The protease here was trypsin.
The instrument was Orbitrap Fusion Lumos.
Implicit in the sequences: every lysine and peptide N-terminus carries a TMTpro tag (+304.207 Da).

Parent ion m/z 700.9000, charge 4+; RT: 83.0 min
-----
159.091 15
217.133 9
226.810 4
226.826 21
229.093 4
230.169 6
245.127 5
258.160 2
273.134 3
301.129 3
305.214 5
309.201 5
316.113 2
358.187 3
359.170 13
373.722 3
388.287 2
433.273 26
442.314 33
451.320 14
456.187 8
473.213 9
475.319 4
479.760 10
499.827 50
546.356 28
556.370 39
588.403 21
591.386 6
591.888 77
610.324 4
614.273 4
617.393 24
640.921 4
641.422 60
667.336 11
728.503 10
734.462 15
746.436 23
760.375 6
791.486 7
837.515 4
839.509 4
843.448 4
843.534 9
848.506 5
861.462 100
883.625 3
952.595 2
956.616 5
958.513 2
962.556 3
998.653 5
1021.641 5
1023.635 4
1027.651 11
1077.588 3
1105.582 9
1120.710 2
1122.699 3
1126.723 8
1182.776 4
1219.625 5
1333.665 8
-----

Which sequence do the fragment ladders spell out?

Precursor m/z 700.9000, charge 4+, neutral mass 2799.571 Da.

Starting from water plus a proton (19.018), the y series reads from the C-terminus:
y1 451.320: +432.302 = K(+304.21)
y2 883.625: +432.305 = K(+304.21)
y3 998.653: +115.028 = perhaps D
y5 1182.776: +184.123 = a gap consistent with A + L/I
From the end of the y ladder to the whole peptide (MH+): 1617.80 = a gap, left open

b-ion series, N-terminus onward, starting at 1.007 (a proton):
b1 433.273: +432.266 = Q with the terminal +304.21
b2 546.356: +113.083 = L/I
b3 617.393: +71.037 = A
b4 746.436: +129.043 = E
b5 861.462: +115.026 = D
b6 958.513: +97.051 = P
b7 1105.582: +147.069 = F
b8 1219.625: +114.043 = N
b9 1333.665: +114.040 = N

Between the cleavages of b 1333.665 and y 1182.776, by the precursor mass: 285.14 = a gap consistent with E + R, or V + W

Together the steps give QLAEDPFNN(285.14 Da)(184.123 Da)(115.028 Da)KK, with each open stretch written as its mass. Any L could be I.

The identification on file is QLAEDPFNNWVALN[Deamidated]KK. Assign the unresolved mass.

WV weighs 285.148, for the gap of 285.14.
AL weighs 184.121, for the gap of 184.123.
N[Deamidated] weighs 115.027, for the gap of 115.028.
Peptide mass: 2799.574 Da (calculated).

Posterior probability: 0.99
Explained peaks: 451.32 [y1]; 883.63 [y2]; 442.31 [y2²⁺]; 998.65 [y3]; 499.83 [y3²⁺]; 556.37 [y4²⁺]; 1182.78 [y5]; 591.89 [y5²⁺]; 641.42 [y6²⁺]; 734.46 [y7²⁺]; 791.49 [y8²⁺]; 848.51 [y9²⁺]; 433.27 [b1]; 546.36 [b2]; 617.39 [b3]; 746.44 [b4]; 861.46 [b5]; 958.51 [b6]; 1105.58 [b7]; 1219.63 [b8]; 1333.67 [b9]; 843.45 [b5-H2O]; 1077.59 [a7]; 217.13 [internal PF-CO]; 229.09 [internal NN]; 245.13 [internal PF]; 273.13 [internal NW-CO]; 301.13 [internal NW]; 316.11 [internal AED]; 359.17 [internal PFN]; 473.21 [internal PFNN]; 159.09 [imm. W]; 305.21 [cleaved tag]